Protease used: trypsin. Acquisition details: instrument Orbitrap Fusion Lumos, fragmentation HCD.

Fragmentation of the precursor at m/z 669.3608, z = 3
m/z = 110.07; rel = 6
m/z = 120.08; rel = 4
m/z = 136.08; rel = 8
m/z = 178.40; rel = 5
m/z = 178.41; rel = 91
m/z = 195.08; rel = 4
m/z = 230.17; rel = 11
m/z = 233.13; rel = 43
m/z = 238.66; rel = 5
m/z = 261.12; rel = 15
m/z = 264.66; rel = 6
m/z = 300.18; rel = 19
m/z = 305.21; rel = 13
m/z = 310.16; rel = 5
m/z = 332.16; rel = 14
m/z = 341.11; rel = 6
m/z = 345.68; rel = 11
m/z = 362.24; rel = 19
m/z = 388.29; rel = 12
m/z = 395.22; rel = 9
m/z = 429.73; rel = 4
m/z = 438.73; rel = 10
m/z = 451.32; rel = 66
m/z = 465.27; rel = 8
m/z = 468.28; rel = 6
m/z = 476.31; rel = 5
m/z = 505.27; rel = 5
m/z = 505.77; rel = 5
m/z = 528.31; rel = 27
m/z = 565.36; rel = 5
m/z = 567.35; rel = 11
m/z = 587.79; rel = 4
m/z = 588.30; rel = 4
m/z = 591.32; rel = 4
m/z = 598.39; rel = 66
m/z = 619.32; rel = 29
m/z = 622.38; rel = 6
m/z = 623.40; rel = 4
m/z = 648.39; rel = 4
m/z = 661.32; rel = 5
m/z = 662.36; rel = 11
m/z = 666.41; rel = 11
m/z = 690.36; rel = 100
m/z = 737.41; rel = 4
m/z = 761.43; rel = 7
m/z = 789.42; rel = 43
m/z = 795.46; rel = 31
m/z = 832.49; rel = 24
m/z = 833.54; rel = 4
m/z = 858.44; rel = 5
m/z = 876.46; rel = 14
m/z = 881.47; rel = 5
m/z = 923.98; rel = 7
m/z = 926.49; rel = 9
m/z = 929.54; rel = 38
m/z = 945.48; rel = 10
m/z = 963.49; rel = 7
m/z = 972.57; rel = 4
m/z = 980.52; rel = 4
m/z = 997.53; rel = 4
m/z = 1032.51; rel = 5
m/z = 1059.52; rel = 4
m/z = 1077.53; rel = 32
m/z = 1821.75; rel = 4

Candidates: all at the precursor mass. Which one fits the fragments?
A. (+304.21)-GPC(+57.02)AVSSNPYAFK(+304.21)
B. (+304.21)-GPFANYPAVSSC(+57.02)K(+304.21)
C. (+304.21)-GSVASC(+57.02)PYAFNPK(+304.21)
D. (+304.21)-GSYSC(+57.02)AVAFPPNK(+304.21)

The peptide is (+304.21)-GPC(+57.02)AVSSNPYAFK(+304.21) (A). Totals of matched b and y ions: 12 for A, 2 for B, 3 for C and 3 for D.

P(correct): 0.99
Ion assignments: y1 at 451.32; y2 at 598.39; y4 at 832.49; y5 at 929.54; y5^2 at 465.27; b1 at 362.24; b3 at 619.32; b4 at 690.36; b5 at 789.42; b6 at 876.46; b7 at 963.49; b8 at 1077.53; b6-18 at 858.44; b7-18 at 945.48; b8-18 at 1059.52; a3 at 591.32; a4 at 662.36; a5 at 761.43; internal PY-28 at 233.13; internal PY at 261.12; internal PYA at 332.16; immonium F at 120.08; immonium Y at 136.08; tag ion at 305.21